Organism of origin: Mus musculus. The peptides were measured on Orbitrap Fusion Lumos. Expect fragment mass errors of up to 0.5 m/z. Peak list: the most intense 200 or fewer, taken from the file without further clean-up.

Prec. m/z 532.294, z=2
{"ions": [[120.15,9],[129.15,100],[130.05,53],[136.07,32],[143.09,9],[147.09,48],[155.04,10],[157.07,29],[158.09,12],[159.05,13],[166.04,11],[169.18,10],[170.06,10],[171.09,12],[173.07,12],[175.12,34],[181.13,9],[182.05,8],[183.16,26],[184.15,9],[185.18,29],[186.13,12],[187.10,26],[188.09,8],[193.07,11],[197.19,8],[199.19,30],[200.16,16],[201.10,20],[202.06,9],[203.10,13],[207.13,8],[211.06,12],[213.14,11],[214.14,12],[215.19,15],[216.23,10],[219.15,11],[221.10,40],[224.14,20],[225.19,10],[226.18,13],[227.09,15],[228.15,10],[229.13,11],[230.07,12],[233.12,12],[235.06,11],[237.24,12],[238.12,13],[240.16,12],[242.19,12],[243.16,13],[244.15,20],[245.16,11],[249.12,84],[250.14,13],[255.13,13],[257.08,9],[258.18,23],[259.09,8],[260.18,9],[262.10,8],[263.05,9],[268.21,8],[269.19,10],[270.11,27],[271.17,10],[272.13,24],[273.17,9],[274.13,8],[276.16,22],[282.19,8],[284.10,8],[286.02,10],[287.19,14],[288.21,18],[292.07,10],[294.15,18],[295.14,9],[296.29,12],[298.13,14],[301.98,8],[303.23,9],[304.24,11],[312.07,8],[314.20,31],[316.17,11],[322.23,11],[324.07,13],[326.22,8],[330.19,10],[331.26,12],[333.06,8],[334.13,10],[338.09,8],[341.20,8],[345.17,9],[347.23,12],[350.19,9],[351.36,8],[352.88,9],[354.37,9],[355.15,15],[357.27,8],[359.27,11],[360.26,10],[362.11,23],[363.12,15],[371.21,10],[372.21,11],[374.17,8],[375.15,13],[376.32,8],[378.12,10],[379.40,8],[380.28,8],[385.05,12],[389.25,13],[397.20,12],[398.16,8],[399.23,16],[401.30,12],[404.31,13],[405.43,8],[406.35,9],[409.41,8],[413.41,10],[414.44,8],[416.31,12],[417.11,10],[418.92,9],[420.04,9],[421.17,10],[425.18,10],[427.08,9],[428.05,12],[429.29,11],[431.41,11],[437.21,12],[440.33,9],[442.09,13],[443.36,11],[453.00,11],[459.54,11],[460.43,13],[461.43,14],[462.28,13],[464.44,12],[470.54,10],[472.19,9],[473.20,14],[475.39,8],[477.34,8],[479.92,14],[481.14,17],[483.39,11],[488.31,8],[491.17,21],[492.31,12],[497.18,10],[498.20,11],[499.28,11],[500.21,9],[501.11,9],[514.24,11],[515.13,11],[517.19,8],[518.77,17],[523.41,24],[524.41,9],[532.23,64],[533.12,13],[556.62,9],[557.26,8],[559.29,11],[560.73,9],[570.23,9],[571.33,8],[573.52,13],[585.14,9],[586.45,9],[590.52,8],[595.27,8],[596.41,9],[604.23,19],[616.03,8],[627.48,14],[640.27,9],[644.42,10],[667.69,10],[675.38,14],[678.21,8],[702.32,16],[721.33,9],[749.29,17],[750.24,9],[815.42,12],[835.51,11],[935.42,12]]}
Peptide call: [Ammonia-loss]-QHIELALEK 99%
Modified residues: ammonia loss on the N-terminus | Chemical formula: C48H78N12O15 | Monoisotopic mass: 1062.5710 Da | Source protein: MICOS complex subunit Mic60 (Immt, Q8CAQ8) | Location: 427-435 | Order not shown by the fragments: Q1-H2
Marked peaks:
147.09	y1
276.16	y2
389.25	y3
702.32	y6
815.42	y7
249.12	b2
362.11	b3
491.17	b4
604.23	b5
675.38	b6
129.15	y1-18
345.17	b3-17
473.20	b4-18
221.10	a2
334.13	a3
523.41	precursor-18^2+